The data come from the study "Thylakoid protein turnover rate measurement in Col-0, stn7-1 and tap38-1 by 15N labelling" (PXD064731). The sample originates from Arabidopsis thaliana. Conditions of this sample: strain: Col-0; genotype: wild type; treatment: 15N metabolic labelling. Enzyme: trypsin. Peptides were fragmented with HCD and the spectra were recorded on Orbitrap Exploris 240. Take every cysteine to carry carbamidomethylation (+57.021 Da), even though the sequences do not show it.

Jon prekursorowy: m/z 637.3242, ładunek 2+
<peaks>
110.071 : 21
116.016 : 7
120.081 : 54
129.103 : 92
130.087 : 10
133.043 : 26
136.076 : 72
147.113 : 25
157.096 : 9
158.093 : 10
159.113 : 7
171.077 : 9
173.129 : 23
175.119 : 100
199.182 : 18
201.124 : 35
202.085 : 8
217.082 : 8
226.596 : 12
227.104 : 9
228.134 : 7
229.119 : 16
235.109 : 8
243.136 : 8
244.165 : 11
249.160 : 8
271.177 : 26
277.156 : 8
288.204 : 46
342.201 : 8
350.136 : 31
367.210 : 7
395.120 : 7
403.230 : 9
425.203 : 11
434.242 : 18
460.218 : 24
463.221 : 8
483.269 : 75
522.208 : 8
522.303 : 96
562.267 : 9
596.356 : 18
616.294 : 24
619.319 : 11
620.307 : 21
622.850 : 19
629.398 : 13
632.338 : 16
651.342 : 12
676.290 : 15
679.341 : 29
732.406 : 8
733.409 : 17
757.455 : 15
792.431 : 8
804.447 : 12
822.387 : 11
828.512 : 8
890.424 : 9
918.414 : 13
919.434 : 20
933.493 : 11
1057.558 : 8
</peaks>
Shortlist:
* TDDNAQLLDIR: 99%
Modifications: none | Molecular formula: C52H88N16O21 | Calculated mass: 1272.6310 Da | Matched intensity: 18% | Cleavages seen: 6 of 10 | Observed mass: 1272.634 Da | Residues the ladder does not order: T1-D2, D3-A5
Fragment ions:
175.119 y1
288.204 y2
403.230 y3
629.398 y5
757.455 y6
1057.558 y9
217.082 b2
158.093 y1-NH3
271.177 y2-NH3